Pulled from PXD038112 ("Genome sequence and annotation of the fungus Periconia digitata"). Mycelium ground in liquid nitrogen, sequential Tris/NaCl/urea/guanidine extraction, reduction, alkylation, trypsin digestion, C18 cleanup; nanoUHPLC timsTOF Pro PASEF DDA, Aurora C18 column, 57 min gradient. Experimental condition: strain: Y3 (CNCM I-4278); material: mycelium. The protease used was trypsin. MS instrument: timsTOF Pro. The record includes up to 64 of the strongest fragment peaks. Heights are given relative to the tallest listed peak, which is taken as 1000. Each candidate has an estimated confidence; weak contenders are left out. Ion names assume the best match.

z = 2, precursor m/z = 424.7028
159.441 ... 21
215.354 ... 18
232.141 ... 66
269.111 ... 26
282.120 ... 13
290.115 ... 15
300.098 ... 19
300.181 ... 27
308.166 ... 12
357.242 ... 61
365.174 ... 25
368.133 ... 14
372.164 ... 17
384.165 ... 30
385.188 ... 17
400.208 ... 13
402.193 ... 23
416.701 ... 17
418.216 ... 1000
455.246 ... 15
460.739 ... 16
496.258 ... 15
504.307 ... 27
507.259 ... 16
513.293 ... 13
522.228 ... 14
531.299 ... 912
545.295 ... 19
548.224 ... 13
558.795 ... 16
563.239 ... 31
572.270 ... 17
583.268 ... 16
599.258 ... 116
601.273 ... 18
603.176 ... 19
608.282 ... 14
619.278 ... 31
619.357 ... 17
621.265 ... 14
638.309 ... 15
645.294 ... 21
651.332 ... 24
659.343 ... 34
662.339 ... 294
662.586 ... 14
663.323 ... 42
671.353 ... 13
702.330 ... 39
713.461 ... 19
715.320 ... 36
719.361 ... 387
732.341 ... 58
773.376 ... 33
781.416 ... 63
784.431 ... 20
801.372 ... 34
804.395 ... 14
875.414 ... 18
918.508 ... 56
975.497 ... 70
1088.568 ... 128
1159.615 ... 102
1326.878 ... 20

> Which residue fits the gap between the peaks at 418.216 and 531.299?
That is a gap of 113.083, so it matches leucine or isoleucine (L/I) (residue mass 113.084).

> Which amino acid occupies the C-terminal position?
Arginine, R.

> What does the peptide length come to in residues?
Peptide length = 7 residues.

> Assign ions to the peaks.
y2 +GR = 232.141; y3 +W = 418.216; y4 +L = 531.299; y5 +M = 662.339; y6 +G = 719.361; y3-H2O = 400.208; y4-H2O = 513.293; y6-NH3 = 702.330; b3-H2O = 300.098; b5-H2O = 599.258; a3 = 290.115

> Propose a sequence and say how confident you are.
EGMLWGR (0.99)

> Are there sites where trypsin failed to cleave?
No missed sites.

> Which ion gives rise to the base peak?
The ion y3 gives the peak at m/z 418.216; it corresponds to the last 3 residues (WGR), charge 1+.

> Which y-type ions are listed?
y2, y3, y4, y5 and y6.